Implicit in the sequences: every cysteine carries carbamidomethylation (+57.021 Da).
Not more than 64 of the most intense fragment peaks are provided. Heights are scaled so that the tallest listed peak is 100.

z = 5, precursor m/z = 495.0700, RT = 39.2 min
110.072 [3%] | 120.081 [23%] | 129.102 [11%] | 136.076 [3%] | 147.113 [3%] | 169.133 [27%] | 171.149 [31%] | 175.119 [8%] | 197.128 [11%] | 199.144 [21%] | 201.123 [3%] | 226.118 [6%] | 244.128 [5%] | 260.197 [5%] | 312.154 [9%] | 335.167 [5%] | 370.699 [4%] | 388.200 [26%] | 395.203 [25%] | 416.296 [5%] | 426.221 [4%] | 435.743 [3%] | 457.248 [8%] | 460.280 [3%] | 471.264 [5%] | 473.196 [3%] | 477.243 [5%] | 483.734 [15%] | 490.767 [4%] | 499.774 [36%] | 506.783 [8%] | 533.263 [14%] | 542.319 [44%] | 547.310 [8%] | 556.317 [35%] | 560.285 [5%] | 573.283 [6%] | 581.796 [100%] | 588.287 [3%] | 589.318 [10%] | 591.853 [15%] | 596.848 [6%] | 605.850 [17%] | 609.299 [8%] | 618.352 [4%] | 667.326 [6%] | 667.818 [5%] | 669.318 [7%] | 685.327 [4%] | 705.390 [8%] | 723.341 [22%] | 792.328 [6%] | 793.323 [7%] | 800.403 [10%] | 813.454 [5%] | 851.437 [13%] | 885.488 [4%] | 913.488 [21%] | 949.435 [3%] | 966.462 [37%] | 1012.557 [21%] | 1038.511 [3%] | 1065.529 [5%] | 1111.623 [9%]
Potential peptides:
- VVTKTFHGAGLVVPVDKNDVGYR	probable
Monoisotopic mass: 2470.3332 Da; Precursor mass error: -7.9 ppm; From protein: Histone PARylation factor 1 (HPF1, Q9NWY4); Position in protein: 217-239; Stretches of unproven order: T3-H7, D19-V20, G21-Y22
Fragment ions:
immonium H	110.07
immonium F	120.08
immonium Y	136.08
internal-VP-28	169.13
a2	171.15
y1	175.12
internal-VP	197.13
b2	199.14
internal-VT	201.12
internal-DK	244.13
internal-PVD	312.15
y10^3	388.20
y3	395.20
y7^2	426.22
b8^2	435.74
b9^2	471.26
internal-DKND	473.20
y4-17	477.24
y8^2	483.73
b10-18^2	490.77
b10^2	499.77
y9^2	533.26
b11-18^2	547.31
b11^2	556.32
y10-17^2	573.28
y10^2	581.80
b12-18^2	596.85
b12^2	605.85
y5	609.30
internal-PVDKND	669.32
y6	723.34
b7	813.45
y7	851.44
y8-17	949.44
y8	966.46
y9	1065.53
b11	1111.62

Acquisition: The material is from Homo sapiens. Protease: trypsin. Precursors were fragmented using HCD.